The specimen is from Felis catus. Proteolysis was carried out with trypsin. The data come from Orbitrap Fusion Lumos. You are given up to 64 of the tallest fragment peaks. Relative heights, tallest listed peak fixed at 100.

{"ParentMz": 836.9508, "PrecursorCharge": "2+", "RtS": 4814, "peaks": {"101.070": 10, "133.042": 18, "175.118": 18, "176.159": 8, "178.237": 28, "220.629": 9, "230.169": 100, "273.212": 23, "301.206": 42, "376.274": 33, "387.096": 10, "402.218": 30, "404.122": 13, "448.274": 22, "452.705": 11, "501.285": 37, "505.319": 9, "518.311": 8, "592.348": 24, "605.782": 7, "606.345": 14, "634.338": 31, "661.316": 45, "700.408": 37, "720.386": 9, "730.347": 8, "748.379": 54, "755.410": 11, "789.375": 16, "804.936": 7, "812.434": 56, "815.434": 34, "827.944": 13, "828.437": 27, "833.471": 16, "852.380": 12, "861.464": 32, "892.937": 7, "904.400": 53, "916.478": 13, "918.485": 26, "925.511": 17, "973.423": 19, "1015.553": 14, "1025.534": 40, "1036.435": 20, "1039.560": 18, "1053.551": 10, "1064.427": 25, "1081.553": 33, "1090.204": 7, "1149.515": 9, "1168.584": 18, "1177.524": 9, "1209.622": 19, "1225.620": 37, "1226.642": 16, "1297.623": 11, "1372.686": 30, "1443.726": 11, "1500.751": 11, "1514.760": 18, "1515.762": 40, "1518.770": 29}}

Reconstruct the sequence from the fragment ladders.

Converting the precursor at m/z 836.9508 (2+) to neutral mass gives 1671.887 Da.

With water plus a proton (19.018) as the starting point, the y ladder from the C-terminus reads:
y1 376.274: +357.256 = K(+229.16)
y2 505.319: +129.045 = E
y3 592.348: +87.029 = S
y4 755.410: +163.062 = Y
y5 812.434: +57.024 = G
y6 925.511: +113.077 = L/I
y7 1039.560: +114.049 = N
y? 1225.620: +186.060 = a gap, perhaps W, or A + D, or E + G
y? 1372.686: +147.066 = F
Spacing between the final y ion and MH+: 300.21 = A with the terminal +229.16

b series, read from the N-terminus, beginning at a proton (1.007):
b1 301.206: +300.199 = A with the terminal +229.16
b2 448.274: +147.068 = F
b? 634.338: +186.064 = a gap, perhaps W, or A + D, or E + G
b? 748.379: +114.041 = N
b? 861.464: +113.085 = L/I
b? 918.485: +57.021 = G
b? 1081.553: +163.068 = Y
b? 1168.584: +87.031 = S
b? 1297.623: +129.039 = E
Delta (MH+ - H2O - last b): 357.26 = K(+229.16)

Together the steps give (tmt)-AF[gap 186.064]NLGYSEK(tmt), with each open stretch written as its mass. L is written for L/I.

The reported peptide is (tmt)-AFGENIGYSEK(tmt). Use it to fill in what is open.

186.064 = GE (calculated 186.064)
The peptide's calculated mass is 1671.887 Da.

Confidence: confident
Ions assigned:
376.27,y1+
505.32,y2+
592.35,y3+
755.41,y4+
812.43,y5+
925.51,y6+
1039.56,y7+
1225.62,y9+
1372.69,y10+
301.21,b1+
448.27,b2+
634.34,b4+
748.38,b5+
861.46,b6+
918.49,b7+
1081.55,b8+
1168.58,b9+
1297.62,b10+
273.21,a1+
606.35,a4+
720.39,a5+
833.47,a6+
1053.55,a8+
827.94,prec-H2O++
828.44,prec-NH3++
230.17,cleaved tag